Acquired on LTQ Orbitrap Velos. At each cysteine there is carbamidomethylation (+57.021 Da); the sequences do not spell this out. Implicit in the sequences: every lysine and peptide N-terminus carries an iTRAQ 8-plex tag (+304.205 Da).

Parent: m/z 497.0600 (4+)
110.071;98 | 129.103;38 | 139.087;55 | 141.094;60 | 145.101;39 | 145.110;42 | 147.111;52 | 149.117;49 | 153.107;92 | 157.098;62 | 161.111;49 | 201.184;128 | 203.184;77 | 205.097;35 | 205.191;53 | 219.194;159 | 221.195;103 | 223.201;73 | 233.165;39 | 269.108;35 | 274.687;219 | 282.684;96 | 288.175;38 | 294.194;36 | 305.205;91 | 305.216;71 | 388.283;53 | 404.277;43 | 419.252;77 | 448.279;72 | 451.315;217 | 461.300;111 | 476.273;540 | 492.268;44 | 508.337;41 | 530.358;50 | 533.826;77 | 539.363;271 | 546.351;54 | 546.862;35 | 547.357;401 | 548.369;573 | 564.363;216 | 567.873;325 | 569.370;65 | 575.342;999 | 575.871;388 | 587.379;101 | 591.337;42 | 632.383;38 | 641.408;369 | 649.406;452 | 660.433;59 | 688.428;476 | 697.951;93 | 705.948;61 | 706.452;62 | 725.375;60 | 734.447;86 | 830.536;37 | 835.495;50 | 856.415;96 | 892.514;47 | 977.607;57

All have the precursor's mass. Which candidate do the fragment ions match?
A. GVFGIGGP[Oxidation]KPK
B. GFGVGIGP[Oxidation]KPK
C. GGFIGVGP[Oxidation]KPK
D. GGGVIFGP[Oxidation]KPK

D fits best. The b and y ions that match come to 8 for A, 7 for B, 8 for C and 13 for D.

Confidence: highly likely
Alternative assignments: GGGVIFGPKP[Oxidation]K [less likely]
Assignments, assuming the first: 129.103: int GV-CO | 157.098: int GV | 205.097: int FG | 274.687: y2++ | 305.216: tag ion | 419.252: b2 | 448.279: a3 | 451.315: y1 | 476.273: b3 | 530.358: y2-H2O | 546.351: int P[Oxidation]K | 547.357: y4++ | 548.369: y2 | 575.342: b4 | 575.871: y5++ | 649.406: y6++ | 660.433: a5 | 688.428: b5 | 705.948: y7++ | 706.452: y7++ 13C | 835.495: b6 | 892.514: b7